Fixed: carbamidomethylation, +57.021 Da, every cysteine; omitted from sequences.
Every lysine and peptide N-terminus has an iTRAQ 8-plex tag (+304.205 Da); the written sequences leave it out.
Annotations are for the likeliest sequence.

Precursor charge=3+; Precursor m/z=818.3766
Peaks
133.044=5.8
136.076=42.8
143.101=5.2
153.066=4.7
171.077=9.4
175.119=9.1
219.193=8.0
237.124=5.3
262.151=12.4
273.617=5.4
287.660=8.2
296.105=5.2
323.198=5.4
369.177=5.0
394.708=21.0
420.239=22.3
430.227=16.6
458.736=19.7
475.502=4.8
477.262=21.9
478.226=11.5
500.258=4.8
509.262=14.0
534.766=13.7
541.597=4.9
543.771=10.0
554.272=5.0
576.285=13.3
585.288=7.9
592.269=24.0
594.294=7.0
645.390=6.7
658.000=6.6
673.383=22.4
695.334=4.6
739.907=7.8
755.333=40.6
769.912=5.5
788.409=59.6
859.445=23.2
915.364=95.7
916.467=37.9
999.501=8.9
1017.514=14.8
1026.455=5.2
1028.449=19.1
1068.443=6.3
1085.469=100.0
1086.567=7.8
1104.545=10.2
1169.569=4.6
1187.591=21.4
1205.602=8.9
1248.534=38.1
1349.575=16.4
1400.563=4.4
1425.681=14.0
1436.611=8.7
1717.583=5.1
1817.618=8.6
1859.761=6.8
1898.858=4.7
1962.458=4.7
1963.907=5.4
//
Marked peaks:
  1085.469 y9
  915.364 y7
  788.409 b5
  136.076 imm(Y)
  755.333 y6
  1248.534 y10
  916.467 b7
  592.269 y5
  859.445 b6
  673.383 b4
  420.239 b1
  477.262 b2
  1187.591 b10-H2O
  1028.449 y8
  1349.575 y11
  1017.514 b8
  1425.681 b12
  262.151 y2
  478.226 y4
  1104.545 b9
  175.119 y1
  1205.602 b10
  999.501 b8-H2O
  1436.611 y12
  645.390 a4
  1068.443 y9-NH3
  133.044 imm(C(cam))
  369.177 internal GPVD
What it could be:
* DGPVDAGTSTYGICYNSESR, probability 0.99
Formula: C95[13C]7H157N28[15N]O39S
Precursor mass error: -1.6 ppm
Precursor neutral mass: 2452.108 Da

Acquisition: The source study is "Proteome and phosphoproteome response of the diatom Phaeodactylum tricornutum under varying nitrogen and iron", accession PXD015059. The sample analysed here came from Phaeodactylum tricornutum. Sample details: material: cells; fraction: fraction 2. Spectra were acquired on LTQ Orbitrap Velos.